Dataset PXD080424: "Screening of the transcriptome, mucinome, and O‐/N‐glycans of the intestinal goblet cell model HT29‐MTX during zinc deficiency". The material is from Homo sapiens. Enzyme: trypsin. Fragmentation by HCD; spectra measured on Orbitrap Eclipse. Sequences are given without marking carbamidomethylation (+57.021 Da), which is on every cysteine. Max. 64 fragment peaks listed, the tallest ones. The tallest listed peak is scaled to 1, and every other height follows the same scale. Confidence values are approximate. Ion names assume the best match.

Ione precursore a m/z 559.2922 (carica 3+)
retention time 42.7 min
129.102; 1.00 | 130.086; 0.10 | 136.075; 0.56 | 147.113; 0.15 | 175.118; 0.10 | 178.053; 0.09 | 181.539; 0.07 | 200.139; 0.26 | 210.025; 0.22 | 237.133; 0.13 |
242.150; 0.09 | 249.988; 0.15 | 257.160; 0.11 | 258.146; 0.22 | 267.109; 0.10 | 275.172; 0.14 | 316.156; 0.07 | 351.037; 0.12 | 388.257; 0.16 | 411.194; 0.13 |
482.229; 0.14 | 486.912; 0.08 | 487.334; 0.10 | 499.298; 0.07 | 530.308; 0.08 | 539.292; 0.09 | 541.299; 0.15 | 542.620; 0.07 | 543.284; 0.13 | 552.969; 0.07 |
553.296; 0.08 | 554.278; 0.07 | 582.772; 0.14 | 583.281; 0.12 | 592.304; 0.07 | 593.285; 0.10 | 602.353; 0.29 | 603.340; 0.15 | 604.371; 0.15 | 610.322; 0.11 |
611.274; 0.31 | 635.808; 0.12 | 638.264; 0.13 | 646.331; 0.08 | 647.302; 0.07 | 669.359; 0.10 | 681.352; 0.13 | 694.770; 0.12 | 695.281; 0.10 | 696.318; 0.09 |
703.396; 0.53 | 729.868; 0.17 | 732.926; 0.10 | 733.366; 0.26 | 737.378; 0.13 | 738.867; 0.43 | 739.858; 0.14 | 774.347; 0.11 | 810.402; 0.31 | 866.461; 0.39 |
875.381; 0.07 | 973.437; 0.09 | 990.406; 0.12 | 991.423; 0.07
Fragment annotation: y1 +K (147.113), y2 +Q (275.172), y3 +L (388.257), y5 +DV (602.353), y6 +T (703.396), y7 +Y (866.461), y13²⁺ (738.867), b2 +AK (200.139), b6 (610.322), b7 +A (681.352), b8 +E (810.402), y1-H2O (129.102), y1-NH3 (130.086), y2-H2O (257.160), y2-NH3 (258.146), y13-H2O²⁺ (729.868), b6-H2O (592.304), b12-H2O²⁺ (635.808), int(LQ) (242.150), int(PPSEA) (482.229), Y immonium (136.075)
Peptide candidates:
1. AKPPSEAEYTDVLQK | 0.99
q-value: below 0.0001; Protein's organism: Homo sapiens